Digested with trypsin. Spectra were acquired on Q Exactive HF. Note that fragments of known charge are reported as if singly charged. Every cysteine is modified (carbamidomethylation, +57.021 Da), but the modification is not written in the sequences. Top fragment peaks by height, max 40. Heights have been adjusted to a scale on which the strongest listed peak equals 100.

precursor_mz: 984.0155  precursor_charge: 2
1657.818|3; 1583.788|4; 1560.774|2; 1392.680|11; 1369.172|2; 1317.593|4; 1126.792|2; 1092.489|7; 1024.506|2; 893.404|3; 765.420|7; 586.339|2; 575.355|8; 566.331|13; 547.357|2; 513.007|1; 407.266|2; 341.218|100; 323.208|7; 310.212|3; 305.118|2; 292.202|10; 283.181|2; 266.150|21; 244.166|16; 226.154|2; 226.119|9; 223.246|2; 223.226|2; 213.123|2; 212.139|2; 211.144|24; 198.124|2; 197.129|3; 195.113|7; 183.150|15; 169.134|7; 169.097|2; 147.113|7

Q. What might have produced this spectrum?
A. LPVPPAPAAEGSDAQPQPPK [99%]

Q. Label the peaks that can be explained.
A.
  341.218 y3
  211.144 b2
  266.150 int PPA
  244.166 y2
  183.150 a2
  566.331 y5
  1392.680 y14
  292.202 b3-H2O
  226.119 int QP
  575.355 b6
  147.113 y1
  195.113 int PP
  765.420 y7
  323.208 y3-H2O
  169.134 int PV-CO
  310.212 b3
  197.129 int PV
  1657.818 y17
  226.154 y2-H2O
  169.097 int PA
  1024.506 y10
  198.124 int QP-CO
  547.357 a6
  1560.774 y16
  407.266 b4

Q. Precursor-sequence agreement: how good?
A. The computed m/z is 984.0153; the error is therefore +0.2 ppm.